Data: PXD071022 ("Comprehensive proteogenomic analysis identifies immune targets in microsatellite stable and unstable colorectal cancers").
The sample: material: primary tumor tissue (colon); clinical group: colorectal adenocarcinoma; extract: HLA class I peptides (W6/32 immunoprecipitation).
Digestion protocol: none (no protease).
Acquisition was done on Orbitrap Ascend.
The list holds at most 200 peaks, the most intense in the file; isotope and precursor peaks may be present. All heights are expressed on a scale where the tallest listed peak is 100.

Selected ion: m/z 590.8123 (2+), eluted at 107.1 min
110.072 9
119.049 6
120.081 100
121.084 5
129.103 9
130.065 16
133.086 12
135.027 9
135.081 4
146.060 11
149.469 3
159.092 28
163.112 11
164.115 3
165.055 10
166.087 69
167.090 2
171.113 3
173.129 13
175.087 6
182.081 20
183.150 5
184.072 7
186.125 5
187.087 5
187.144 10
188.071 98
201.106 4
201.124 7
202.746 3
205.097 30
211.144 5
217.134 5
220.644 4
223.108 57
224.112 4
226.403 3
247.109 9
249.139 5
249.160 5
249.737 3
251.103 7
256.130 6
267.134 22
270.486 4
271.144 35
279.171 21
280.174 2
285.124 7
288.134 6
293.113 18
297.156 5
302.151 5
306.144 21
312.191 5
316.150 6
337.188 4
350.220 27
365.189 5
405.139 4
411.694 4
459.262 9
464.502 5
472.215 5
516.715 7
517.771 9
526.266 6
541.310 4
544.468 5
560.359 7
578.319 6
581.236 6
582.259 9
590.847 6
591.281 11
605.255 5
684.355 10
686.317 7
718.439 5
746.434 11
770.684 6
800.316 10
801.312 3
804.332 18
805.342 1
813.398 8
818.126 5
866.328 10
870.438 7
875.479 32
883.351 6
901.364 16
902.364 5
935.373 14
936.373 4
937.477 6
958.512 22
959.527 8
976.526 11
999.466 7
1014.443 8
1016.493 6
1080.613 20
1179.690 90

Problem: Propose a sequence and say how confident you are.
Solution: IVHPLWETW
ID confidence: firm, 99%
Could also be: none close

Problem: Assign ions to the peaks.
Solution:
110.07: immonium H
159.09: immonium W
187.09: y1-H2O
205.10: y1
288.13: y2-H2O
306.14: y2
350.22: b3
560.36: b5
718.44: a6
746.43: b6
813.40: y6-H2O
875.48: b7
958.51: b8-H2O
976.53: b8

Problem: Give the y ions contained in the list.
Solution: y1 and y2.